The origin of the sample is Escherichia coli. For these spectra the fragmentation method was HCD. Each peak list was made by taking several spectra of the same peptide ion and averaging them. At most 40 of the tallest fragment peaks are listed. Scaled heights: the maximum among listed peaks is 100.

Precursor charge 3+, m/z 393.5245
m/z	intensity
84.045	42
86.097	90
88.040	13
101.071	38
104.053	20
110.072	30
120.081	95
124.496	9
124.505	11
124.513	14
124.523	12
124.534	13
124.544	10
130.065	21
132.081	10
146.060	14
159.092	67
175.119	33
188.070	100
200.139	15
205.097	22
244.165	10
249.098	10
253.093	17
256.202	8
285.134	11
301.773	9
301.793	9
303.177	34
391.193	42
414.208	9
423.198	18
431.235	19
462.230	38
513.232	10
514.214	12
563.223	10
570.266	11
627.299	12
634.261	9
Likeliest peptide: AVHDFFASER (confidence 0.99)
Modified residues: none
Formula: C53H75N15O16
Calculated monoisotopic mass: 1177.5516 Da
Cleavages seen: 5 of 9
Protein: GDP-L-fucose synthase (fcl, P32055)
Organism: Escherichia coli
Residues whose order the peaks leave open: A1-D4, S8-E9
Fragment matches:
immonium E-H2O: 84.045
immonium D: 88.040
immonium H: 110.072
immonium F: 120.081
y1: 175.119
y3: 391.193
b4: 423.198
y4: 462.230
b5: 570.266